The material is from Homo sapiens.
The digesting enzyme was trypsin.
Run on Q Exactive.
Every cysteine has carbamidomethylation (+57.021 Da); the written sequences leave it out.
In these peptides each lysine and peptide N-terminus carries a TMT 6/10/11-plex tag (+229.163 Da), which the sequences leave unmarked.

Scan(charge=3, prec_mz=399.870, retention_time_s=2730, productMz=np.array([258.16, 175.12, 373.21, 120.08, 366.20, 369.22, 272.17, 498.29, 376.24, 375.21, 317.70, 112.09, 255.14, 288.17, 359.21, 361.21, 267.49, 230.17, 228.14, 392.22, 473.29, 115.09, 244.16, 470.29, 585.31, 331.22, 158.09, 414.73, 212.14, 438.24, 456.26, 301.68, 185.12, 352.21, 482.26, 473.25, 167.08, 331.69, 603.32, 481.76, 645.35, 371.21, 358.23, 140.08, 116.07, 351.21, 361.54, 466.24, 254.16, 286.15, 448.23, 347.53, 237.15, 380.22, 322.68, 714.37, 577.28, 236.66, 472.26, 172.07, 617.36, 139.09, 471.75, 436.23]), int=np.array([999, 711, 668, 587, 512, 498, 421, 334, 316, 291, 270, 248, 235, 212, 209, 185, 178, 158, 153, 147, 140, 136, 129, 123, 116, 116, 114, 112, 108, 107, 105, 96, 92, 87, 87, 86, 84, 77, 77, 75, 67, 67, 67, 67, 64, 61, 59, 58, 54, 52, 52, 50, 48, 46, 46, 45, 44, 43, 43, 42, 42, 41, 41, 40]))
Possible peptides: {"ERFS(ph)PPR": 0.99}
PTMs: phosphorylation on S4; Molecular formula: C47[13C]4H82N14[15N]O16P; Monoisotopic mass: 1196.5906 Da; Matched intensity: 56%; Cleavages seen: 6 of 6; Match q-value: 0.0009; Protein: Serrate RNA effector molecule homolog (SRRT, Q9BXP5); Location: 64-70; Neutral mass: 1196.588 Da
Fragment assignments: b2(2+) 258.16, y1 175.12, F immonium 120.08, b4-H3PO4(2+) 366.20, y3 369.22, y2 272.17, b2-NH3 498.29, R-NH3 immonium 112.09, y2-NH3 255.14, b1 359.21, tag ion 230.17, y5-H3PO4 585.31, a1 331.22, y1-NH3 158.09, b5-H3PO4(2+) 414.73, y4-H3PO4 438.24, y3(2+) 185.12, b3(2+) 331.69, b3-NH3 645.35, y6-H3PO4(2+) 371.21, y3-H2O 351.21, y2-H2O 254.16, b3-H2O(2+) 322.68